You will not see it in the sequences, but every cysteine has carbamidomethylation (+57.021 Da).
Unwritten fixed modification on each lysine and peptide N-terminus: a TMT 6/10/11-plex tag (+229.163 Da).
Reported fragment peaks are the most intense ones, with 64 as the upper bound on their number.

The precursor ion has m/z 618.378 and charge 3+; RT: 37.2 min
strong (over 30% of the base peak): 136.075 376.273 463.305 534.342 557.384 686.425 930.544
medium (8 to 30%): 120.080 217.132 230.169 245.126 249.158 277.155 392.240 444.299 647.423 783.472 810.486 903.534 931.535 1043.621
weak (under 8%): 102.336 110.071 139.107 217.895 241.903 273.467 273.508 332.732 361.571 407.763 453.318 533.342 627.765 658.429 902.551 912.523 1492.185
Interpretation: TLIEPFIYLASK
Probability correct: 99%
Mods: only the fixed ones; Calculated monoisotopic mass: 1852.1116 Da; Bond coverage: 10 of 11; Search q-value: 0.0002; Protein's organism: Gallus gallus; Observed mass: 1852.112 Da; Order taken from the database: T1-L2
Identified fragments: 120.080 [F immonium] | 136.075 [Y immonium] | 217.132 [PF-CO internal] | 230.169 [whole tag] | 245.126 [PF internal] | 249.158 [IY-CO internal] | 277.155 [IY internal] | 376.273 [y1+] | 444.299 [b2+] | 463.305 [y2+] | 534.342 [y3+] | 557.384 [b3+] | 647.423 [y4+] | 658.429 [a4+] | 686.425 [b4+] | 783.472 [b5+] | 810.486 [y5+] | 902.551 [a6+] | 930.544 [b6+] | 1043.621 [b7+]

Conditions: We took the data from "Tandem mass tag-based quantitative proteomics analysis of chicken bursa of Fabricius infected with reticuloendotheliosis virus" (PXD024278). The sample under study is from Gallus gallus. The sample: strain: specific-pathogen-free chicken; material: bursa of Fabricius; fraction: 5. The digestion used trypsin. Spectra were recorded on Q Exactive Plus using HCD fragmentation.